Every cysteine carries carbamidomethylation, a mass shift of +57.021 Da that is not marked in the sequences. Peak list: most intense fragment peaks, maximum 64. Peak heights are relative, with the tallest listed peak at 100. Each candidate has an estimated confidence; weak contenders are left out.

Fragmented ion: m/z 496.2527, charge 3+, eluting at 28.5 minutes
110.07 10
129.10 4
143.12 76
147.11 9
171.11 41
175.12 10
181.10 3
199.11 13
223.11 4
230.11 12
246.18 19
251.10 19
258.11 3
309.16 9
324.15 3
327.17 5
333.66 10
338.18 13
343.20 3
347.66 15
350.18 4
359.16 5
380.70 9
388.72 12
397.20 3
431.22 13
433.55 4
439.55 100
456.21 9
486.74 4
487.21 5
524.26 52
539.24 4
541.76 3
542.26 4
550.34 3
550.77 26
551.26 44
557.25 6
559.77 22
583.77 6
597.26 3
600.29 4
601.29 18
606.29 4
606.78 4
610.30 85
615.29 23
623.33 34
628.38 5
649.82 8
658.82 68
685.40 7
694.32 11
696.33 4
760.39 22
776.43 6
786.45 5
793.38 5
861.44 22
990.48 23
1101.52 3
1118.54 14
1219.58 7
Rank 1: AVPTQETHVWYR
Confidence: near certain, 99%
Molecular formula: C68H99N19O19; Calculated monoisotopic mass: 1485.7365 Da; Intensity explained: 79%; Backbone bonds with an ion: 10 of 11; Precursor neutral mass: 1485.736 Da
Marked peaks: [(110.07, "immonium H"), (143.12, "a2"), (171.11, "b2"), (175.12, "y1"), (181.10, "internal PT-18"), (199.11, "internal PT"), (230.11, "internal TQ"), (258.11, "internal QE"), (309.16, "internal PTQ-18"), (327.17, "internal PTQ"), (338.18, "y2"), (359.16, "internal TQE"), (380.70, "y5^2+"), (431.22, "y6^2+"), (439.55, "y10^3+"), (456.21, "internal PTQE"), (486.74, "y7-18^2+"), (524.26, "y3"), (550.77, "y8-18^2+"), (551.26, "y8-17^2+"), (557.25, "internal PTQET"), (559.77, "y8^2+"), (601.29, "y9-18^2+"), (610.30, "y9^2+"), (623.33, "y4"), (649.82, "y10-18^2+"), (658.82, "y10^2+"), (694.32, "internal PTQETH"), (760.39, "y5"), (861.44, "y6"), (990.48, "y7"), (1101.52, "y8-17"), (1118.54, "y8"), (1219.58, "y9")]

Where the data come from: Conditions of this sample: run type: standard. These are HCD spectra. The sample consists of synthetic peptides.